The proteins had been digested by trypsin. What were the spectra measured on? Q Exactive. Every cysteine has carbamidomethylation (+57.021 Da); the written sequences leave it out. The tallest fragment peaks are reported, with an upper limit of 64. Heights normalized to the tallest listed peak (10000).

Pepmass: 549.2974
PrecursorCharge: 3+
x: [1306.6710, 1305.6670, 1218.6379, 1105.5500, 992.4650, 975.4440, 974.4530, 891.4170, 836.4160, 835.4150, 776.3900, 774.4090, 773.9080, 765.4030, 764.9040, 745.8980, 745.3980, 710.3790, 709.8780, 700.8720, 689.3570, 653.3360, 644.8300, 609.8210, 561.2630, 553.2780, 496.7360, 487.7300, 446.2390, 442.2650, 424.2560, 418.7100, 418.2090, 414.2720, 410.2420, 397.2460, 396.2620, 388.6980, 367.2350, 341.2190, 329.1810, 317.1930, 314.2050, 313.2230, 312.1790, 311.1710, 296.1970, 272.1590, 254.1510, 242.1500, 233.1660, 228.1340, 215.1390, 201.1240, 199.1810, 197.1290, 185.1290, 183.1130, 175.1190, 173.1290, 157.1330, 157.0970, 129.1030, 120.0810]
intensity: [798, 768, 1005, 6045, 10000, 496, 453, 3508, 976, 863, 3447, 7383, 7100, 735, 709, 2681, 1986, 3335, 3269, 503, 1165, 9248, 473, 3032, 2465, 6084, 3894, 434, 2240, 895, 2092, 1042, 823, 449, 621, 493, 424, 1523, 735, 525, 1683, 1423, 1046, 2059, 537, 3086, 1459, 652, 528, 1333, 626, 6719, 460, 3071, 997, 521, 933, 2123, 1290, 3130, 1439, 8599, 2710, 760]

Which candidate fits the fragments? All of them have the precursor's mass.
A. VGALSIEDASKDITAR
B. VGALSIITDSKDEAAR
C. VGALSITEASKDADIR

Candidate B: VGALSIITDSKDEAAR.

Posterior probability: 99%
Labelled peaks: 992.4650 = y9; 653.3360 = y12^2+; 157.0970 = b2; 774.4090 = y15^2+ isotope; 773.9080 = y15^2+; 228.1340 = b3; 553.2780 = y10^2+; 1105.5500 = y10; 496.7360 = y9^2+; 891.4170 = y8; 776.3900 = y7; 710.3790 = y13^2+ isotope; 709.8780 = y13^2+; 173.1290 = int. LS-CO; 201.1240 = int. LS; 609.8210 = y11^2+; 129.1030 = a2; 745.8980 = y14^2+ isotope; 561.2630 = y5; 446.2390 = y4; 183.1130 = int. LS-H2O; 313.2230 = a4; 745.3980 = y14^2+; 329.1810 = int. GALS; 388.6980 = y7^2+; 296.1970 = int. LSI-H2O; 157.1330 = int. AL-CO; 317.1930 = y3; 242.1500 = int. GAL; 175.1190 = y1; 689.3570 = y6; 314.2050 = int. LSI; 1218.6379 = y11; 185.1290 = int. AL; 1306.6710 = y12 isotope; 1305.6670 = y12; 765.4030 = y15-H2O^2+ isotope; 764.9040 = y15-H2O^2+; 272.1590 = int. ALS; 410.2420 = b5-H2O; 254.1510 = int. ALS-H2O; 341.2190 = b4; 197.1290 = int. IT-H2O; 700.8720 = b14^2+; 975.4440 = y9-NH3; 215.1390 = int. IT; 974.4530 = y9-H2O; 487.7300 = y9-H2O^2+